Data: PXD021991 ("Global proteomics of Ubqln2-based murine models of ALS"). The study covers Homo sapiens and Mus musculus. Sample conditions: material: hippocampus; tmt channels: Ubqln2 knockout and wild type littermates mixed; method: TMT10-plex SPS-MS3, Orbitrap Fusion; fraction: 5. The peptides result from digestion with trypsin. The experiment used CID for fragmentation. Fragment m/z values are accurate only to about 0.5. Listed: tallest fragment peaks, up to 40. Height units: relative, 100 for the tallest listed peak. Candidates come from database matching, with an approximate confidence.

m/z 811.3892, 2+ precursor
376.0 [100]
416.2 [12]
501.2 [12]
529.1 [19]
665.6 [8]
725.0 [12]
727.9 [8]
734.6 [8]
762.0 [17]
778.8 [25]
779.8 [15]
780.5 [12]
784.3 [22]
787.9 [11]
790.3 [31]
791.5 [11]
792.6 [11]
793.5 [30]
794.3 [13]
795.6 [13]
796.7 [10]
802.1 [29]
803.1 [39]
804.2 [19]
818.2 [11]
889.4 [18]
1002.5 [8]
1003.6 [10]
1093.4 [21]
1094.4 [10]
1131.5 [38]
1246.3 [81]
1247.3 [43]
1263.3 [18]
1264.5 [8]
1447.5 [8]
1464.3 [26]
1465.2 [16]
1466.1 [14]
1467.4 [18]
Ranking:
1) [TMT6plex]-EGIC[Carbamidomethyl]EALEDSGGR - 0.99
Calculated mass: 1620.7616 Da; Error: +1.4 ppm; Intensity explained: 60%; Backbone bonds with an ion: 9 of 12; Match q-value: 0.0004; Protein: Matrilin-2 (Matn2, O08746); Position in protein: 832-844; Taxon: Mus musculus; Observed mass: 1620.764 Da
Labelled peaks: {"376.0": "y4", "1093.4": "y10", "1263.3": "y12", "416.2": "b2", "529.1": "b3", "818.2": "b5", "889.4": "b6", "1002.5": "b7", "1131.5": "b8", "1246.3": "b9", "1447.5": "b12", "501.2": "a3", "790.3": "a5", "802.1": "precursor-H2O^2", "803.1": "precursor-NH3^2", "1094.4": "y10 isotope", "1247.3": "b9 isotope"}